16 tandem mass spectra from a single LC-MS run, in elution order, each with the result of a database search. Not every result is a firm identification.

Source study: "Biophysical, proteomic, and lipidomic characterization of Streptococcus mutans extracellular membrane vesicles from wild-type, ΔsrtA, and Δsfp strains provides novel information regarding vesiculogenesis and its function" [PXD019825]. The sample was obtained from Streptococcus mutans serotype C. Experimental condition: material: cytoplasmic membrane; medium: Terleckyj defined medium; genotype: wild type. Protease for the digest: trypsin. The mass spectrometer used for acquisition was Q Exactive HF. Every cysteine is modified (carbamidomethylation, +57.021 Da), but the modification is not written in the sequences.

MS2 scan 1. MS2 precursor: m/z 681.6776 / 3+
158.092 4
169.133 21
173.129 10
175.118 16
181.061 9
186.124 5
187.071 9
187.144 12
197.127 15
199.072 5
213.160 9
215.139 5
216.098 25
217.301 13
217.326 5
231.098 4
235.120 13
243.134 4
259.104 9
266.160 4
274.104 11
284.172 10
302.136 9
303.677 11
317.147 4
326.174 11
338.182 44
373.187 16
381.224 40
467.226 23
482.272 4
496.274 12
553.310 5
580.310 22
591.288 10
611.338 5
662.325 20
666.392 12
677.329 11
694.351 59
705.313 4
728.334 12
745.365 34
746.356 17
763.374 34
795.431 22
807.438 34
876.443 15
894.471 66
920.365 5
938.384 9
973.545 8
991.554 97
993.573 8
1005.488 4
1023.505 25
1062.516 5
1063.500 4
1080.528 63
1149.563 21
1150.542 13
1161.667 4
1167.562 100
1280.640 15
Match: FGKGSNATISGESLNLEYR
Probability correct: 0.99
PTMs: none
Elemental formula: C88H139N25O31
Error: +2.0 ppm
Peak labels: 1167.562 is y10 | 894.471 is y7 | 1080.528 is y9 | 694.351 is y5 | 338.182 is y2 | 763.374 is b8 | 745.365 is b8-H2O | 807.438 is y6 | 1023.505 is y8 | 467.226 is y3 | 580.310 is y4 | 1149.563 is b12 | 662.325 is b7 | 746.356 is b8-NH3 | 175.118 is y1 | 373.187 is b4-NH3 | 1280.640 is y11 | 876.443 is b9 | 197.127 is int TI-H2O | 1150.542 is y10-NH3 | 187.144 is int TI-CO | 274.104 is int SGE | 677.329 is y5-NH3 | 591.288 is b6 | 187.071 is int GE | 259.104 is int GSN | 186.124 is int GK | 1062.516 is y9-H2O | 215.139 is int TI | 1063.500 is y9-NH3 | 243.134 is int LE | 1005.488 is y8-H2O | 158.092 is y1-NH3
Apparently also in the isolation window: SQTEAYSNGIPVELATPHK, 3+, precursor 681.34. Ions: 216.098 is b2 | 284.172 is y2 | 317.147 is b3 | 381.224 is y3 | 482.272 is y4 | 553.310 is y5 | 666.392 is y6 | 795.431 is y7 | 938.384 is b9 | 991.554 is y9 | 1161.667 is y11

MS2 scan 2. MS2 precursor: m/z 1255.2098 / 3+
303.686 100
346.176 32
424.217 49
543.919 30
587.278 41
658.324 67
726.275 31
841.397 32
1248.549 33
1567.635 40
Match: ISYISNYPNQDQSSQSQAADSSGSGSSSNSAAYNYK
Probability correct: 0.60
Peak labels: 658.324 is y5 | 424.217 is y3 | 587.278 is y4 | 1248.549 is y12 | 346.176 is b3-H2O | 841.397 is b7

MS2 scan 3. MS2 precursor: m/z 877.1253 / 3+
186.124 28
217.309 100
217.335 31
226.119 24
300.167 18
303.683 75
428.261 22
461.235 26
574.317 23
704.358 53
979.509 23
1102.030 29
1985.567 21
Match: GKNKPTFTPHTDTGDFVIVINAEK
Probability correct: 0.60
Peak labels: 704.358 is b13-H2O++ | 186.124 is b2 | 461.235 is y4 | 574.317 is y5 | 428.261 is b4 | 300.167 is b3

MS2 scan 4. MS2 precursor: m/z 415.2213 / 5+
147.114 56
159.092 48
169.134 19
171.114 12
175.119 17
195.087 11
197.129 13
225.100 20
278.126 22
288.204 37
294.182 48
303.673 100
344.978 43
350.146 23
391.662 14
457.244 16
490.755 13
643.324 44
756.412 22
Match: M(+15.99)GHIELKAPVSHIWYFK
Probability correct: 0.90
PTMs: oxidation on M1
Elemental formula: C99H146N24O23S
Error: -0.6 ppm
Peak labels: 147.114 is y1 | 159.092 is imm W | 294.182 is y2 | 643.324 is y4 | 278.126 is b3-CH4SO | 756.412 is y5 | 225.100 is int SH | 169.134 is int PV-CO | 457.244 is y3 | 490.755 is y7++ | 197.129 is int PV | 195.087 is int GH

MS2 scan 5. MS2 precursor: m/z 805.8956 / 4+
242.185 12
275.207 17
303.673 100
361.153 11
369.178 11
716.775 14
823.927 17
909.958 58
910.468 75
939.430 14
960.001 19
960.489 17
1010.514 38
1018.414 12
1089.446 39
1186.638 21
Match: SDWTQADVDALTVGDSSTGKGGDNLNEVLKK
Probability correct: 0.60
Peak labels: 909.958 is y18++ | 1089.446 is b10 | 1186.638 is y11 | 275.207 is y2 | 823.927 is y16++ | 1018.414 is b9 | 361.153 is a3

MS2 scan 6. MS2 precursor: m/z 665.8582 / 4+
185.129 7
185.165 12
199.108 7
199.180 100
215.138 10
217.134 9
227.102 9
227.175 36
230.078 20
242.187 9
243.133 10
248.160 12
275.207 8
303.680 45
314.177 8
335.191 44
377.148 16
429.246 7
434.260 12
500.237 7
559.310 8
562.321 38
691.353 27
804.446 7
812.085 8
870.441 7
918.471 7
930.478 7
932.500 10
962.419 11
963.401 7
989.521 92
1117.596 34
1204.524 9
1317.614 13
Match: IINDFAKDAEALEIKGGAIEGAVSTK
Probability correct: 0.90
PTMs: none
Elemental formula: C117H194N30O40
Error: -1.2 ppm
Peak labels: 199.180 is a2 | 989.521 is y11 | 335.191 is y3 | 562.321 is y6 | 227.175 is b2 | 691.353 is y7 | 230.078 is int ND | 248.160 is y2 | 434.260 is y4 | 932.500 is y10 | 243.133 is int LE | 215.138 is int LE-CO | 242.187 is int IK | 812.085 is y24+++ | 559.310 is y12++ | 804.446 is y8 | 185.129 is int AL | 429.246 is y9-H2O++

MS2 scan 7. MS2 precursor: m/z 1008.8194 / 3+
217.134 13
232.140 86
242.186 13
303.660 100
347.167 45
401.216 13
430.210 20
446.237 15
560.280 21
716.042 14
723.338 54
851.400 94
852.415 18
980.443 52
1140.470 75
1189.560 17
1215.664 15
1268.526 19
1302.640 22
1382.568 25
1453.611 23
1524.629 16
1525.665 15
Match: LKPFPQGFLWGGATAANQCEGAYNVDGR
Probability correct: 0.90
PTMs: only the fixed ones
Elemental formula: C135H198N38O40S
Error: +0.5 ppm
Peak labels: 851.400 is y8 | 232.140 is y2 | 1140.470 is y10 | 723.338 is y6 | 980.443 is y9 | 347.167 is y3 | 1382.568 is y12 | 1453.611 is y13 | 560.280 is y5 | 430.210 is int FPQG | 1268.526 is y11 | 1524.629 is y14 | 446.237 is y4 | 242.186 is b2

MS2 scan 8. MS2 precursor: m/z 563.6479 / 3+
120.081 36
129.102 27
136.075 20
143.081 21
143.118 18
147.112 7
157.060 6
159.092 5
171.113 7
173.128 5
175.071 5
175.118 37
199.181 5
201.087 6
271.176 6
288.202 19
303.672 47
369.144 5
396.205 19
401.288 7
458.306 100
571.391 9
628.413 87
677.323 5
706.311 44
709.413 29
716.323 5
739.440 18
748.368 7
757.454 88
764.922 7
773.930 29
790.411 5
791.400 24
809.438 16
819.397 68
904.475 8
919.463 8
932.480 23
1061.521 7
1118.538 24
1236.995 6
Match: AAEYRDLIEGIGLLR
Probability correct: 0.99
PTMs: none
Elemental formula: C75H125N21O23
Error: -2.3 ppm
Peak labels: 458.306 is y4 | 757.454 is y7 | 628.413 is y6 | 819.397 is b7 | 706.311 is b6 | 175.118 is y1 | 709.413 is y12++ | 773.930 is y13++ | 791.400 is a7 | 1118.538 is b10 | 932.480 is b8 | 143.081 is b2 | 136.075 is imm Y | 288.202 is y2 | 739.440 is y7-H2O | 143.118 is int GI-CO | 571.391 is y5 | 1061.521 is b9 | 171.113 is int GI | 764.922 is y13-H2O++ | 401.288 is y3 | 271.176 is y2-NH3 | 201.087 is int AE

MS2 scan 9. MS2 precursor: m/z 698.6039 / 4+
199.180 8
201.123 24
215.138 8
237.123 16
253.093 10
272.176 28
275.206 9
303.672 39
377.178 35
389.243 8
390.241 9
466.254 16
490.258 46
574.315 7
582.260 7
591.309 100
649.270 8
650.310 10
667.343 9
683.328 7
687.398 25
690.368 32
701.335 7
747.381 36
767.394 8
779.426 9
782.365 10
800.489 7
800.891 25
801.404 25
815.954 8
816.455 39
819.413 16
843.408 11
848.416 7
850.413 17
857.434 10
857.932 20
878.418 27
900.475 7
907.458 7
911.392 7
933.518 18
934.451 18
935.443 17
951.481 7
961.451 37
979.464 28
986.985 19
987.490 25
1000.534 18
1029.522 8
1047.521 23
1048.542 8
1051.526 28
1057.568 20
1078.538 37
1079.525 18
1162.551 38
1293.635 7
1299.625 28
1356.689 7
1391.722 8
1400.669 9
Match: IREQYGMTVISITHDLDEVTLSDR
Probability correct: 0.99
PTMs: none
Elemental formula: C119H195N33O42S
Error: +0.2 ppm
Peak labels: 591.309 is y5 | 490.258 is y4 | 1162.551 is y10 | 961.451 is b8-H2O | 1078.538 is b9 | 747.381 is b6 | 377.178 is y3 | 690.368 is b5 | 1299.625 is y11 | 979.464 is b8 | 1051.526 is b18++ | 878.418 is b7 | 801.404 is y7-H2O | 800.891 is y14++ | 987.490 is b17++ 13C | 201.123 is int TV | 1047.521 is y9 | 857.932 is y15++ 13C | 986.985 is b17++ | 934.451 is y8 | 819.413 is y7 | 237.123 is y4-NH3++ | 857.434 is y15++ | 253.093 is int HD | 650.310 is y11++ | 1400.669 is y12 | 1391.722 is b12 | 215.138 is int IT | 1029.522 is y9-H2O | 848.416 is y15-H2O++ | 701.335 is b18+++

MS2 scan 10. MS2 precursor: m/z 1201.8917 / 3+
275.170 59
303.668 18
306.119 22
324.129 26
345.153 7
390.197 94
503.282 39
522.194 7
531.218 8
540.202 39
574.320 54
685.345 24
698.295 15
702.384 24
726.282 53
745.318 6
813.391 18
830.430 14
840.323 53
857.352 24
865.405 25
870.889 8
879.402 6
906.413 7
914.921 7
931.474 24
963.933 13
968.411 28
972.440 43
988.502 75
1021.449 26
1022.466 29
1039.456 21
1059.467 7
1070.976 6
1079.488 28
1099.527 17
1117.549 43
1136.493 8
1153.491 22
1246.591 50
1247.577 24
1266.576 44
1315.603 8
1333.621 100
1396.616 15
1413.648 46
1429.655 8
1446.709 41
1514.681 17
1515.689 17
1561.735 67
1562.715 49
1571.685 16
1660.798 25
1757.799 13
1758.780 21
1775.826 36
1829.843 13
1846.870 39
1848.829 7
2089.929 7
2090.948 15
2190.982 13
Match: HGESEWNKANLFTGWADVDLSEEGTQQAIDAGK
Probability correct: 0.99
PTMs: none
Elemental formula: C156H231N43O56
Error: -0.5 ppm
Peak labels: 1333.621 is y13 | 390.197 is y4 | 988.502 is y10 | 1561.735 is y15 | 275.170 is y3 | 574.320 is y6 | 726.282 is b6 | 840.323 is b7 | 1246.591 is y12 | 1413.648 is b12 | 1266.576 is b11 | 1117.549 is y11 | 972.440 is b17++ | 1446.709 is y14 | 1846.870 is y18 | 503.282 is y5 | 540.202 is b5 | 1775.826 is y17 | 968.411 is b8 | 1079.488 is b19++ | 324.129 is b3 | 1021.449 is b9-H2O | 1660.798 is y16 | 931.474 is y9 | 685.345 is y7-NH3 | 702.384 is y7 | 1153.491 is b10 | 306.119 is b3-H2O | 1039.456 is b9 | 1758.780 is y17-NH3 | 1099.527 is y11-H2O | 1515.689 is b27++ | 1514.681 is b13 | 2090.948 is y20 13C | 1396.616 is b12-NH3 | 830.430 is y8 | 1757.799 is b15 | 1829.843 is y18-NH3 | 2190.982 is y21 | 963.933 is b17-NH3++ | 1315.603 is y13-H2O | 870.889 is b15-NH3++ | 1136.493 is b10-NH3 | 1429.655 is y14-NH3 | 2089.929 is y20 | 522.194 is b5-H2O | 906.413 is b16-NH3++ | 345.153 is int TGW | 914.921 is b16++ | 1070.976 is b19-NH3++ | 879.402 is b15++

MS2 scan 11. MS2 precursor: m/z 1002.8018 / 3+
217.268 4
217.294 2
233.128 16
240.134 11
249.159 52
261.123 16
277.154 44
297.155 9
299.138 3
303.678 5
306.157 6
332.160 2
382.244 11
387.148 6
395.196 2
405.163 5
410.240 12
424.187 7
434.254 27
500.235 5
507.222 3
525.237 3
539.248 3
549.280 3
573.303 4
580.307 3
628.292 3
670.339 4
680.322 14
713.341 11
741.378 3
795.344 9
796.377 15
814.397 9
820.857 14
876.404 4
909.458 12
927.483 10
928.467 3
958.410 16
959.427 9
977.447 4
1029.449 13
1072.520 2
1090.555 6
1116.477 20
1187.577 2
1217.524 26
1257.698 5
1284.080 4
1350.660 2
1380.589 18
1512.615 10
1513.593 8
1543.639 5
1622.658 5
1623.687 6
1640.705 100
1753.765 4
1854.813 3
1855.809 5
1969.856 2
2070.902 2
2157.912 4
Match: IYYPAAGLSTDTIPYYTSAYDMDMRK
Probability correct: 0.99
PTMs: none
Elemental formula: C136H200N30O43S2
Error: +0.3 ppm
Peak labels: 1640.705 is y13 | 249.159 is a2 | 277.154 is b2 | 434.254 is y3 | 1217.524 is y10 | 1116.477 is y9 | 1380.589 is y11 | 958.410 is y7 | 261.123 is int YP | 233.128 is int YP-CO | 680.322 is y5 | 820.857 is y13++ | 1029.449 is y8 | 410.240 is int PAAGL | 240.134 is int PAA | 297.155 is int PAAG | 795.344 is y6 | 424.187 is int YYP | 1623.687 is y13-NH3 | 405.163 is int STDT | 1543.639 is y12 | 1855.809 is y15 13C | 2157.912 is y18 | 1753.765 is y14 | 1284.080 is y23++ | 549.280 is y4 | 525.237 is int PYYT | 1854.813 is y15 | 332.160 is int YPA | 2070.902 is y17 | 1969.856 is y16

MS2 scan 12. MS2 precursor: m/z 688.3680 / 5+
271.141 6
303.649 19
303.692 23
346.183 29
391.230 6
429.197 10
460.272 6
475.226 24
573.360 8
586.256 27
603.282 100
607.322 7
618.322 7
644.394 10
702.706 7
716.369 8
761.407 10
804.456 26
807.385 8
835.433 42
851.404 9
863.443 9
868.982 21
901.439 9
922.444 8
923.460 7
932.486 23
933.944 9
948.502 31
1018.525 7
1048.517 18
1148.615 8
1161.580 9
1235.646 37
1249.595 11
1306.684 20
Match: VIAQAPEKYFWAGIGDGISKAPEVEHAILEAK
Probability correct: 0.90
PTMs: none
Elemental formula: C159H245N39O46
Error: +0.2 ppm
Peak labels: 1235.646 is y11 | 932.486 is y18++ | 1306.684 is y12 | 761.407 is y14++ | 644.394 is y6 | 573.360 is y5 | 618.322 is y11++ | 460.272 is y4 | 391.230 is y7++

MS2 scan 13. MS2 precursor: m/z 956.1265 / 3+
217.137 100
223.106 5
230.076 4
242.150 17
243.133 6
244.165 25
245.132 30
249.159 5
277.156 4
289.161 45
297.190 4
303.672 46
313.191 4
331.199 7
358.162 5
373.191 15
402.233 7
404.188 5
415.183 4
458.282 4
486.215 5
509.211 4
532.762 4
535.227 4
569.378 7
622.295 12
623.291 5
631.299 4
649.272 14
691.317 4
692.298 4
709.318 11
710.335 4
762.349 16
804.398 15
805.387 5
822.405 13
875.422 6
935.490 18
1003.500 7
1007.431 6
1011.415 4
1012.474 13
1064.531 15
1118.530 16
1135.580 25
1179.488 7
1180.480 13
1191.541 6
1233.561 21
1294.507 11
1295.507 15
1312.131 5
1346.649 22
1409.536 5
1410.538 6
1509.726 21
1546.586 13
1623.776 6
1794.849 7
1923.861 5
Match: MIAGLEDITEGNLYIDDKLMNDASPK
Probability correct: 0.90
PTMs: none
Elemental formula: C123H200N30O44S2
Error: -7.0 ppm
Peak labels: 217.137 is a2 | 245.132 is b2 | 244.165 is y2 | 1346.649 is y12 | 1509.726 is y13 | 1233.561 is y11 | 242.150 is int IAG | 1118.530 is y10 | 762.349 is y7 | 373.191 is b4 | 1012.474 is y18++ | 1003.500 is y18-H2O++ | 402.233 is y4 | 331.199 is y3 | 875.422 is y8 | 243.133 is int LE | 1312.131 is b24++ | 358.162 is int LED | 249.159 is int LY-CO | 631.299 is y6 | 415.183 is int GLED | 277.156 is int LY | 313.191 is y3-H2O | 230.076 is int ND
Apparently also in the isolation window: AANDHLSILEAWSYDDTPYLHDDGDNMINMDNR, 4+, precursor 956.17. Ions: 289.161 is y2 | 404.188 is y3 | 509.211 is b5 | 535.227 is y4 | 622.295 is b6 | 649.272 is y5 | 822.405 is b8 | 935.490 is b9 | 1007.431 is y8 | 1064.531 is b10 | 1179.488 is y10 | 1294.507 is y11 | 1409.536 is y12 | 1546.586 is y13

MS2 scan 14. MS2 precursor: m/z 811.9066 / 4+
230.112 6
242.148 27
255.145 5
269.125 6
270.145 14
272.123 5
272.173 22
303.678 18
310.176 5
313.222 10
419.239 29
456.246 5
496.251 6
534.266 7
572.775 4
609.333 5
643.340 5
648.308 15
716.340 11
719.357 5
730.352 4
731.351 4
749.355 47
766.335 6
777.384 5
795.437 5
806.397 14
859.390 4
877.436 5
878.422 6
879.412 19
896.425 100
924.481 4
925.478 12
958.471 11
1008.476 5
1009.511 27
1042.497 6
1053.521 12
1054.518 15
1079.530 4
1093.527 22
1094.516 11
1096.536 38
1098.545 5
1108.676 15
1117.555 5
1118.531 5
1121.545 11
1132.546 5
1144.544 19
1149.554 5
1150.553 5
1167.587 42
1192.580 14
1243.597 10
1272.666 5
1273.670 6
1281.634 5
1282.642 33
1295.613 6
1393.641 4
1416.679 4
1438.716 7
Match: VTSVEEAIEISNKSEYGLQASIFTNDFPR
Probability correct: 0.90
PTMs: none
Elemental formula: C143H222N36O50
Error: +1.2 ppm
Peak labels: 896.425 is y7 | 749.355 is y6 | 1167.587 is y10 | 1096.536 is y9 | 419.239 is y3 | 242.148 is int LQ | 1009.511 is y8 | 272.173 is y2 | 879.412 is y15++ | 648.308 is y5 | 806.397 is y14-NH3++ | 270.145 is b3-H2O | 958.471 is b9 | 716.340 is b7 | 534.266 is y4 | 878.422 is y7-H2O | 1295.613 is y11 | 496.251 is y8-H2O++ | 255.145 is y2-NH3 | 1118.531 is b21++ | 1150.553 is y10-NH3 | 1149.554 is y10-H2O | 1079.530 is y9-NH3 | 731.351 is y6-H2O

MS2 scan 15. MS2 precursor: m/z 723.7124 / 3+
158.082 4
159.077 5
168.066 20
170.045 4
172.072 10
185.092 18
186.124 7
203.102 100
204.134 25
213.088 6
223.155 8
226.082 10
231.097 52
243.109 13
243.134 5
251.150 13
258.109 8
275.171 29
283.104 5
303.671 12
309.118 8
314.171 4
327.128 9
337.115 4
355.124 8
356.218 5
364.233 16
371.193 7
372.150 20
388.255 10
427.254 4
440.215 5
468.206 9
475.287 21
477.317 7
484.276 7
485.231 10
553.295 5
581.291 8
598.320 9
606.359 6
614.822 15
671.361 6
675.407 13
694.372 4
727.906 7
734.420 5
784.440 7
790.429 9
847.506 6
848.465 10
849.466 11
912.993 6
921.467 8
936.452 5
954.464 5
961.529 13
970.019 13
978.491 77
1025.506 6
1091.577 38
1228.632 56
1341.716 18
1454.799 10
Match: TENGAEILIHIGMDTVSLAGK
Probability correct: 0.99
PTMs: none
Elemental formula: C93H157N25O32S
Error: +0.3 ppm
Peak labels: 203.102 is a2 | 978.491 is y10 | 1228.632 is y12 | 231.097 is b2 | 1091.577 is y11 | 275.171 is y3 | 204.134 is y2 | 475.287 is y5 | 372.150 is int ENGA | 1341.716 is y13 | 364.233 is int LIH | 614.822 is y12++ | 675.407 is y7 | 243.109 is int NGA | 251.150 is int IH | 970.019 is y19++ | 1454.799 is y14 | 388.255 is y4 | 172.072 is int NG | 327.128 is b3-H2O | 790.429 is y8 | 223.155 is int IH-CO | 921.467 is y9 | 258.109 is int GAE | 784.440 is y15++ | 186.124 is y2-H2O | 727.906 is y14++ | 371.193 is int GAEI | 477.317 is int ILIH | 912.993 is y18++ | 671.361 is y13++ | 213.088 is b2-H2O | 243.134 is int EI | 356.218 is int EIL | 427.254 is int AEIL | 314.171 is int AEI

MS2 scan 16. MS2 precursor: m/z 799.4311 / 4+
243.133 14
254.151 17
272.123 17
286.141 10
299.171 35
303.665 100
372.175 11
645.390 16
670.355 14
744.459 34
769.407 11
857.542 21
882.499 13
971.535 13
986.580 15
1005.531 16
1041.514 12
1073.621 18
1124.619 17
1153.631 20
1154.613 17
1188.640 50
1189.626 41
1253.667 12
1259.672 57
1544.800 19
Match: ANLEEILGDRVELVVGDIADSELVDKLAAK
Probability correct: 0.90
PTMs: none
Elemental formula: C139H236N36O49
Error: -4.0 ppm
Peak labels: 1259.672 is y12 | 1188.640 is y11 | 299.171 is b3 | 744.459 is y7 | 857.542 is y8 | 1544.800 is y15 | 1073.621 is y10 | 272.123 is int VGD | 645.390 is y6 | 986.580 is y9 | 243.133 is int LE | 670.355 is b12++ | 372.175 is int LEE | 286.141 is int LGD